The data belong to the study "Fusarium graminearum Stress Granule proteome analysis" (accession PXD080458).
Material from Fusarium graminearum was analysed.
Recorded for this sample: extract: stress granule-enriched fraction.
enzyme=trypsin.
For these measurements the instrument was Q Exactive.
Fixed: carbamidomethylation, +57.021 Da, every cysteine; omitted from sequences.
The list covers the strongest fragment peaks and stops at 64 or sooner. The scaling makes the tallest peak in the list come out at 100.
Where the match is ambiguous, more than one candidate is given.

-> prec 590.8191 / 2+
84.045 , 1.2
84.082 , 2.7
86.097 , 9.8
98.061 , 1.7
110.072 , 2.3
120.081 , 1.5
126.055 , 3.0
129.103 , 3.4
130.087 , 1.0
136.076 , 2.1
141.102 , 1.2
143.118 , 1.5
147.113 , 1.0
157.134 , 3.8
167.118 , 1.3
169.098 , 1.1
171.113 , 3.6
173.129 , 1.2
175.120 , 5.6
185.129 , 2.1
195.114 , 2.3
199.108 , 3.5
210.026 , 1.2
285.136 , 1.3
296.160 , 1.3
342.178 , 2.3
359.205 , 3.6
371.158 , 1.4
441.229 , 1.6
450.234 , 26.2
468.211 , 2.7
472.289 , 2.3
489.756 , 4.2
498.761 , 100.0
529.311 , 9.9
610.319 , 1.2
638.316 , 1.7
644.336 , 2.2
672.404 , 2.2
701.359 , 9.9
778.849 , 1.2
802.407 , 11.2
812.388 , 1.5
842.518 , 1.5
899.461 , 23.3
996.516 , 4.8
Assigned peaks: 175.120 y1 +R, 359.205 y3 +PS, 472.289 y4 +L, 529.311 y5 +G, 644.336 y6 +D, 701.359 y7 +G, 802.407 y8 +T, 899.461 y9 +P, 450.234 y9(2+), 996.516 y10 +P, 498.761 y10(2+), 185.129 b2 +LA, 342.178 y3-17, 441.229 y9-18(2+), 489.756 y10-18(2+), 167.118 b2-18, 157.134 a2, 141.102 int. AP-28, 143.118 int. GL-28, 169.098 int. AP, 171.113 int. GL, 195.114 int. PP, 199.108 int. PT, 296.160 int. PPT, 371.158 int. PTGD, 468.211 int. PPTGD, 86.097 Imm-L/I
Best match: LAPPTGDGLPSR
Match probability: 0.99
Also possible: nothing close
Molecular formula: C51H85N15O17
Calculated mass: 1179.6248 Da
Mass error: -1.0 ppm
Bonds covered: 9 of 11
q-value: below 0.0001
Observed mass: 1179.624 Da
Stretches of unproven order: L1-A2, P10-S11